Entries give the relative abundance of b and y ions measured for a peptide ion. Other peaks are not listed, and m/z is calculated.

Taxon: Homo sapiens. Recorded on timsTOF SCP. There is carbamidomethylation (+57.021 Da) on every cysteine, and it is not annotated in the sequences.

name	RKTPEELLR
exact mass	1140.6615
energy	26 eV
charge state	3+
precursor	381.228
"mz","Int.","annotation"
"288.203","84","y2"
"330.190","100","y5(2+)"
"386.251","71","b3"
"401.287","69","y3"
"530.330","77","y4"
"612.346","73","b5"
"659.372","53","y5"
"741.389","66","b6"
"756.425","64","y6"
$$$$

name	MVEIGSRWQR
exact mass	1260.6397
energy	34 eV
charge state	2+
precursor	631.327
"mz","Int.","annotation"
"231.116","95","b2"
"360.159","97","b3"
"489.257","100","y3"
"617.296","8","b6"
"773.397","50","b7"
"902.495","54","y7"
"1031.538","9","y8"
"1087.535","30","b9"
$$$$

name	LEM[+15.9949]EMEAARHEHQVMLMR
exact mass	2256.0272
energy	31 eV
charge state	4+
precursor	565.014
"mz","Int.","annotation"
"243.134","33","b2"
"306.159","8","y2"
"390.169","19","b3"
"419.243","30","y3"
"457.739","39","y7(2+)"
"519.212","29","b4"
"550.284","44","y4"
"649.352","40","y5"
"668.840","17","y10(2+)"
"704.358","100","y11(2+)"
"739.877","38","y12(2+)"
"777.411","22","y6"
"804.398","37","y13(2+)"
"914.470","45","y7"
$$$$

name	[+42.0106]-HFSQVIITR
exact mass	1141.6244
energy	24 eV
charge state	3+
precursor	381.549
"mz","Int.","annotation"
"276.167","55","y2"
"327.145","72","b2"
"365.235","45","y6(2+)"
"377.698","70","b6(2+)"
"389.251","51","y3"
"482.285","48","y8(2+)"
"754.388","100","b6"
"867.472","40","b7"
$$$$